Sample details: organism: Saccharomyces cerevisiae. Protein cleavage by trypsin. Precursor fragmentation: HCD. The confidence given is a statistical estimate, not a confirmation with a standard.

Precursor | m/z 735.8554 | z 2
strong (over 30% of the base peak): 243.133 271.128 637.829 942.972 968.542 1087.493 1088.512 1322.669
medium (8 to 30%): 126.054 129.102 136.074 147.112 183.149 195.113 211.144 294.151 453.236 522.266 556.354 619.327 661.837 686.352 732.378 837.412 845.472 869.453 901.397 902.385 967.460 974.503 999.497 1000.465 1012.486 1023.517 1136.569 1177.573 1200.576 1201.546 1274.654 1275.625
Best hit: (ac)-DILSVDYTDIM(ox)K
Conf.: favoured, 70%
Neutral mass: 1469.696 Da
Peak identities:
| m/z | ion |
|---|---|
| 147.112 | y1 |
| 294.151 | y2 |
| 522.266 | y4 |
| 901.397 | y7 |
| 1000.465 | y8 |
| 1087.493 | y9 |
| 1200.576 | y10 |
| 271.128 | b2 |
| 1177.573 | b10 |
| 129.102 | y1-H2O |
| 453.236 | b4-H2O |
| 243.133 | a2 |
| 136.074 | immonium Y |